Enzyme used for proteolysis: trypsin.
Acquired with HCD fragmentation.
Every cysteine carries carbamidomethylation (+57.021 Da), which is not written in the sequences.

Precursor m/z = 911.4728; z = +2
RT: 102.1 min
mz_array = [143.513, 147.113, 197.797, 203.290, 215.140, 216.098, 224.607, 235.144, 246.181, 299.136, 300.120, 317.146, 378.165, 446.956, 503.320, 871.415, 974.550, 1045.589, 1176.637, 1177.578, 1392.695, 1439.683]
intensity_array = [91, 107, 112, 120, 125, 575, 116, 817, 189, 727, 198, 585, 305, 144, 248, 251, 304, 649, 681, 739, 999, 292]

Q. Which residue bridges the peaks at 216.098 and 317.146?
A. The distance between the peaks is 101.048, which fits the residue mass of threonine (T), 101.048.

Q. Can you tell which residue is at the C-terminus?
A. Lysine, K.

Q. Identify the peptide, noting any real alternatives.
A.
- SQTLDTMAEGSVVTGVVK [90%]

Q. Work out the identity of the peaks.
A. y1 at 147.113 | internal TL at 215.140 | b2 at 216.098 | y2 at 246.181 | b3-H2O at 299.136 | b3-NH3 at 300.120 | b3 at 317.146 | y5 at 503.320 | y10 at 974.550 | y11 at 1045.589 | y12 at 1176.637 | y14 at 1392.695